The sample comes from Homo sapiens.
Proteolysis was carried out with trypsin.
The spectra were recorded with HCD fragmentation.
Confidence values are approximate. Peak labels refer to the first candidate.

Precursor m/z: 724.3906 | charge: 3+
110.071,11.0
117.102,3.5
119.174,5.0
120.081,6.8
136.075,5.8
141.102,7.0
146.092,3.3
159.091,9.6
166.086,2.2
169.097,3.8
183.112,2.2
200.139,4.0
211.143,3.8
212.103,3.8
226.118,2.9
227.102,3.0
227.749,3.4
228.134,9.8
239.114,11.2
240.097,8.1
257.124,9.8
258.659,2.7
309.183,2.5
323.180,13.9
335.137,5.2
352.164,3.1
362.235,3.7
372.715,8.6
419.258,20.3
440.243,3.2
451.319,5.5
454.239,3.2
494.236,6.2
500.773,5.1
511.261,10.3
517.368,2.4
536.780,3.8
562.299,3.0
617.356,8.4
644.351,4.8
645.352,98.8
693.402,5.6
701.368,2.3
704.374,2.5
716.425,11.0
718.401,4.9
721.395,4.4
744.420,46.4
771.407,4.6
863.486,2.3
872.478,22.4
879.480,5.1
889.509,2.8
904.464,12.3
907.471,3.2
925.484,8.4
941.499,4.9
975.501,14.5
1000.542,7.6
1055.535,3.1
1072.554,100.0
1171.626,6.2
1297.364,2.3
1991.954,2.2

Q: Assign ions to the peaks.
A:
y9 1072.554
b4 645.352
b5 744.420
b6 872.478
b2 419.258
y8 975.501
y7 904.464
a5 716.425
int. PAGER 511.261
int. VQ 228.134
int. QQ 257.124
immonium W 159.091
a4 617.356
b7 1000.542
int. PA-CO 141.102
immonium F 120.081
y10 1171.626
y5 718.401
int. VQ-CO 200.139
int. PL 211.143
y9^2+ 536.780
int. PA 169.097
b1 362.235
y2 352.164
y9-NH3 1055.535
y4 562.299
int. PE 227.102
int. PAG 226.118
y1 166.086

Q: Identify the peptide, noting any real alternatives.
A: (+304.21)-GGPEVQQVPAGERPLWF
Posterior probability: 0.99

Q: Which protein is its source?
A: Fatty acid synthase (FASN, P49327), residues 478 to 494.

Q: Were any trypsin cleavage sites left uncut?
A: Count: 0.